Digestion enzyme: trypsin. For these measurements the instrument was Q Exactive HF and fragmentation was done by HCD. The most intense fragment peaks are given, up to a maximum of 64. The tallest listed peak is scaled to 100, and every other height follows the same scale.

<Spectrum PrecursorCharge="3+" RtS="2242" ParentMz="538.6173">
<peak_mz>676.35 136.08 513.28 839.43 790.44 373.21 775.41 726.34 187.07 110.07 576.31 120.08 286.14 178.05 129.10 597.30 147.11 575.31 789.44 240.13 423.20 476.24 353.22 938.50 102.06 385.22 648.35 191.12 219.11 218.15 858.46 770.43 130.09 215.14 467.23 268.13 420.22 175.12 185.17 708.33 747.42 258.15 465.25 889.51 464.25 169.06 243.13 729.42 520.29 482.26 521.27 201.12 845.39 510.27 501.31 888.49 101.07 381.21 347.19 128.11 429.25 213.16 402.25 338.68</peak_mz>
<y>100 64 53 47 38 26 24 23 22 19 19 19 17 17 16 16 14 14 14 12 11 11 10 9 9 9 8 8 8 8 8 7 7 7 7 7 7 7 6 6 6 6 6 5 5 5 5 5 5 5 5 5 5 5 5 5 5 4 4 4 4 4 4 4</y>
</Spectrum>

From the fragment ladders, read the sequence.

Precursor m/z 538.6173, charge 3+, neutral mass 1612.830 Da.

Starting from water plus a proton (19.018), the y series reads from the C-terminus:
y1 147.11: +128.09 = K
y3 373.21: +226.10 = a mass that would fit E + P
y4 510.27: +137.06 = H
y5 597.30: +87.03 = S
y6 726.34: +129.04 = E
y7 839.43: +113.09 = L/I
y8 938.50: +99.07 = V
From the last y ion up to MH+: 675.34 = a gap (residues unknown)

b series, N-terminal residue first, counted from a proton (1.007):
b? 385.22: +384.21 = a gap (residues unknown)
b? 513.28: +128.06 = Q
b? 676.35: +163.07 = Y
b? 775.41: +99.06 = V
b? 888.49: +113.08 = L/I

That gives [gap 384.21]QYVLESH[gap 226.10]K; these steps do not settle the rest. Leu and Ile weigh the same, so both are written L.

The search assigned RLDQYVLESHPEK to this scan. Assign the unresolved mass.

384.21: RLD, 384.212 by calculation
226.10: PE, 226.095 by calculation
Its calculated mass is 1612.821 Da, and the precursor gives 1612.830.

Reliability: 0.99
Peak assignments: [(147.11, "y1"), (373.21, "y3"), (510.27, "y4"), (597.30, "y5"), (726.34, "y6"), (839.43, "y7"), (420.22, "y7^2"), (938.50, "y8"), (385.22, "b3"), (513.28, "b4"), (676.35, "b5"), (338.68, "b5^2"), (775.41, "b6"), (888.49, "b7"), (129.10, "y1-H2O"), (130.09, "y1-NH3"), (258.15, "y2-H2O"), (708.33, "y6-H2O"), (648.35, "a5"), (747.42, "a6"), (185.17, "int VL-CO"), (213.16, "int VL"), (215.14, "int LE-CO"), (243.13, "int LE"), (467.23, "int LESH"), (101.07, "imm Q"), (102.06, "imm E"), (110.07, "imm H"), (136.08, "imm Y")]